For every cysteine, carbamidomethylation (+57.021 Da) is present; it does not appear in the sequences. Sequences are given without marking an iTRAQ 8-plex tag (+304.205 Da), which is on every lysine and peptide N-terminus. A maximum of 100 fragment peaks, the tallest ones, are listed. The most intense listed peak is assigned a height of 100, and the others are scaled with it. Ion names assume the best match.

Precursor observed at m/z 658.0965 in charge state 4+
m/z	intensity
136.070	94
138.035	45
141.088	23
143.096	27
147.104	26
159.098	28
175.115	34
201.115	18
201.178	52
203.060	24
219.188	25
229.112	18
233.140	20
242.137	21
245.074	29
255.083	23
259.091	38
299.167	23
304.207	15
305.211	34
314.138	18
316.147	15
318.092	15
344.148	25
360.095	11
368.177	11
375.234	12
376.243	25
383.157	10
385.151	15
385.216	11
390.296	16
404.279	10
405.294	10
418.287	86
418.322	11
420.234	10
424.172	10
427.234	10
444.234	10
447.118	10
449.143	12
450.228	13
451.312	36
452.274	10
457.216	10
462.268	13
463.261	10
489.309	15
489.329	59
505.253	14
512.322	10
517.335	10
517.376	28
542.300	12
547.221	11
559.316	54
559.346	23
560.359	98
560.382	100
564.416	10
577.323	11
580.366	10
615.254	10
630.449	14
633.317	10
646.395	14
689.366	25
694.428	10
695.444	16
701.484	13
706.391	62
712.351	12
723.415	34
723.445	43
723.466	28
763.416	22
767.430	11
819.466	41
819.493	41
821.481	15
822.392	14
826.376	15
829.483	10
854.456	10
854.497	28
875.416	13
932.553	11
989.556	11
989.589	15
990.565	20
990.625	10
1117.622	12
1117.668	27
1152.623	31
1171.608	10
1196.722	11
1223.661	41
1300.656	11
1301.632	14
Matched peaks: {"375.234": "y3 +ISR", "462.268": "y4 +S", "559.316": "y5 +P", "706.391": "y6 +F", "819.466": "y7 +I", "932.553": "y8 +I", "989.589": "y9 +G", "1117.622": "y10 +Q", "489.329": "b2 +LA", "723.445": "b4 +AY", "542.300": "y5-NH3", "689.366": "y6-NH3", "390.296": "a1", "305.211": "whole tag"}
Candidates, best first:
1) LAAYMSDDEVIQGIIFPSISR [99%]
Modified residues: only the fixed ones
Elemental formula: C111[13C]7H189N28[15N]O36S
Calculated monoisotopic mass: 2628.3776 Da
Precursor error: -7.9 ppm
Bonds covered: 10 of 20
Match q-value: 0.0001
Measured neutral mass: 2628.357 Da
Order not shown by the fragments: L1-A2, A3-Y4, M5-I11, I19-R21

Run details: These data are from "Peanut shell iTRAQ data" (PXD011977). Sampled organism(s): Arachis hypogaea. Sample details: run type: fraction series; material: shell; extract: high-pH reversed-phase peptide fraction; itraq channels: mixed treatment conditions. Peptides were generated by digestion with trypsin. The mass spectrometer used for acquisition was TripleTOF 5600.